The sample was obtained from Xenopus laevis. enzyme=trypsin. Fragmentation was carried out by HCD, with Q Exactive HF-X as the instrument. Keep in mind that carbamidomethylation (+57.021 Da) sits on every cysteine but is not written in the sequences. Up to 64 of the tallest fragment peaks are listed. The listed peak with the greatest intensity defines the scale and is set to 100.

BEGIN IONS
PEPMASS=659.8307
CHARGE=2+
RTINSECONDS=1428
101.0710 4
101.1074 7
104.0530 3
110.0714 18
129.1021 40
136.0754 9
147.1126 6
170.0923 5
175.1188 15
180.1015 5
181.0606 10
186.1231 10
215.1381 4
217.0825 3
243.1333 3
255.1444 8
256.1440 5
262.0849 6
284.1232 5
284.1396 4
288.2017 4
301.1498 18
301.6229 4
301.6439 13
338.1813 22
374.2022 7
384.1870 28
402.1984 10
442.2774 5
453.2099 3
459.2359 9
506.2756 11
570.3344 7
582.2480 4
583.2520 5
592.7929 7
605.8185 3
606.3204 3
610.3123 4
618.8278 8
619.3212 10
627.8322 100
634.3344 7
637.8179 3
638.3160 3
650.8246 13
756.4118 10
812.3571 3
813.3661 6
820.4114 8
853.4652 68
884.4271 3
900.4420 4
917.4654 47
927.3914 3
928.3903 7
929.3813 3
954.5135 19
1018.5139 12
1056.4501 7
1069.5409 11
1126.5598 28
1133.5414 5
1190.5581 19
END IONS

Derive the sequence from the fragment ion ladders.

The uncharged mass of the precursor at m/z 659.8307 (2+) is 1317.647 Da.

With water plus a proton (19.018) as the starting point, the y ladder from the C-terminus reads:
y1 175.1188: +156.1010 = R
y2 288.2017: +113.0829 = L/I
y4 506.2756: +218.0739 = maybe A + M(+15.99), or M + S; order not shown
y5 634.3344: +128.0588 = Q
y6 820.4114: +186.0770 = W
y7 917.4654: +97.0540 = P
y8 1018.5139: +101.0485 = T
y9 1133.5414: +115.0275 = D
y10 1190.5581: +57.0167 = G
The last y ion falls 128.10 short of MH+, which corresponds to K

Reading from the N-terminal end, the b series starts at a proton (1.007):
b2 186.1231: +185.1158 = maybe G + K; order not shown
b3 301.1498: +115.0267 = D
b4 402.1984: +101.0486 = T
b? 884.4271: +482.2287 = a gap (residues unknown)
From the final b ion to the whole peptide (MH+ minus water): 416.22 = a gap (residues unknown)

The complement of y 506.2756 lies 71.04 from b 884.4271: A
The complement of y 288.2017 lies 147.03 from b 884.4271: M(+15.99)

Answer: the peptide is KGDTPWQAM(+15.99)LR, with calculated mass 1317.650 Da. These steps cannot tell L from I.

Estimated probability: 99%
Ions assigned: 101.0710 [Imm-Q]; 101.1074 [a1]; 104.0530 [Imm-M]; 175.1188 [y1]; 186.1231 [b2]; 284.1232 [b3-NH3]; 288.2017 [y2]; 301.1498 [b3]; 374.2022 [a4]; 384.1870 [b4-H2O]; 402.1984 [b4]; 442.2774 [y4-CH4SO]; 459.2359 [y7 2+]; 506.2756 [y4]; 570.3344 [y5-CH4SO]; 627.8322 [precursor-CH4SO 2+]; 634.3344 [y5]; 650.8246 [precursor-H2O 2+]; 756.4118 [y6-CH4SO]; 820.4114 [y6]; 853.4652 [y7-CH4SO]; 884.4271 [b8]; 900.4420 [y7-NH3]; 917.4654 [y7]; 954.5135 [y8-CH4SO]; 1018.5139 [y8]; 1069.5409 [y9-CH4SO]; 1126.5598 [y10-CH4SO]; 1133.5414 [y9]; 1190.5581 [y10]
Probable co-eluting peptide: NM(+15.99)QDMVEDYR, 2+, precursor 658.77. Ions: 262.0849 [b2]; 338.1813 [y2]; 453.2099 [y3]; 582.2480 [y4]; 812.3571 [y6]; 927.3914 [y7]